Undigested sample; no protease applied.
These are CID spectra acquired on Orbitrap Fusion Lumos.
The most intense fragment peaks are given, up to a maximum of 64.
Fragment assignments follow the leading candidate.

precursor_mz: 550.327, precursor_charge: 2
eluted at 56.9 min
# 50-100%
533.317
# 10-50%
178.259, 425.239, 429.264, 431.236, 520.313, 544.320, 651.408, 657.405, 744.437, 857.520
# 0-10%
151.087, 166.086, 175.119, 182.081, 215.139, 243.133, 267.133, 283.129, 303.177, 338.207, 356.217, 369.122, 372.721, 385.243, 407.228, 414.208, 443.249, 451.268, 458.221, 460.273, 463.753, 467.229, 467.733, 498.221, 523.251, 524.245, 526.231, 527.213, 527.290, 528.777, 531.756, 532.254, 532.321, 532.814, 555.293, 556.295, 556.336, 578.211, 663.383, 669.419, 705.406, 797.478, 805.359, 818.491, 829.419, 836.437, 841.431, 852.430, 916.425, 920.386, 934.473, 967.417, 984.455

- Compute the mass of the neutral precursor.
  Neutral mass: 1098.639 Da; formula: (m/z − 1.00728) × 2.

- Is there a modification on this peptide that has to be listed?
  No modifications to list.

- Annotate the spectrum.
  175.12 -> y1 +R; 303.18 -> y2 +Q; 431.24 -> y3 +Q; 544.32 -> y4 +I; 657.41 -> y5 +L; 744.44 -> y6 +S; 372.72 -> y6²⁺; 857.52 -> y7 +L; 429.26 -> y7²⁺; 243.13 -> b2 +EI; 356.22 -> b3 +L; 443.25 -> b4 +S; 556.34 -> b5 +L; 669.42 -> b6 +I; 797.48 -> b7 +Q; 414.21 -> y3-NH3; 527.29 -> y4-NH3; 338.21 -> b3-H2O; 425.24 -> b4-H2O; 651.41 -> b6-H2O; 215.14 -> a2

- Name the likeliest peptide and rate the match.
  EILSLIQQR - 99%